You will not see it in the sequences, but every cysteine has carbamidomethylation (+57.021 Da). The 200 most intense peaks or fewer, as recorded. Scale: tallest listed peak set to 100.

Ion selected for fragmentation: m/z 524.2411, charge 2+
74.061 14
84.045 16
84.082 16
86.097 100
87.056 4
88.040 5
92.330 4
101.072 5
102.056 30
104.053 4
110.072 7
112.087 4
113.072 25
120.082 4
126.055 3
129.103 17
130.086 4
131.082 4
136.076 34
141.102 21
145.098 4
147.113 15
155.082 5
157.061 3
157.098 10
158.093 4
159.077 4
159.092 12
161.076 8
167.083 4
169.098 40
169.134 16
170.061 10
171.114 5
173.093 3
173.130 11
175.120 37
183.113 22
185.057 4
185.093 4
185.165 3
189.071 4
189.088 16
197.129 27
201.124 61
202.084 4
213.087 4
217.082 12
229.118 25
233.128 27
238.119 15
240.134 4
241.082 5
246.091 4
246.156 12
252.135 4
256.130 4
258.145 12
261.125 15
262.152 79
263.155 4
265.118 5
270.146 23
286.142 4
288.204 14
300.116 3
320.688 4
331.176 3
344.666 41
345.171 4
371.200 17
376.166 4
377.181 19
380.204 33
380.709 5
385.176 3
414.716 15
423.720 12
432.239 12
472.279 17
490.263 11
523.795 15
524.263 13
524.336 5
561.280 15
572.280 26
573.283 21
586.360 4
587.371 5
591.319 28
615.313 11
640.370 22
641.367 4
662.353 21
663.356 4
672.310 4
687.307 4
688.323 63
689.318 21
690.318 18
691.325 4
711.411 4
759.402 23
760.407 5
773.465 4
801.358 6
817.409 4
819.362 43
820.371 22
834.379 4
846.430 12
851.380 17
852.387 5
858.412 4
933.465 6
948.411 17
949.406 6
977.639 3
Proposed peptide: VEEEEWAR
Conf.: 99%
PTMs: none
Error: +0.7 ppm
Explained intensity: 20%
Cleavages seen: 6 of 7
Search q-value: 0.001
Protein match: Bcl-2-binding component 3 (Bbc3, Q99ML1)
Stretches of unproven order: none
Assignments: a2 201.124 | y6 819.362 | y1 175.120 | imm. E 102.056 | b2 229.118 | y6 13C 820.371 | y7 948.411 | imm. E-H2O 84.045 | y4 561.280 | y3 432.239 | y2 246.156 | imm. W 159.092 | y6-H2O 801.358 | y7 13C 949.406 | y5-H2O 672.310 | imm. R-NH3 112.087 | y1-NH3 158.093

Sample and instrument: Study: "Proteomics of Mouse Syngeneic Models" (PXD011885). Material from Mus musculus was analysed. Proteolysis was carried out with trypsin. Spectra from Q Exactive, fragmentation method HCD.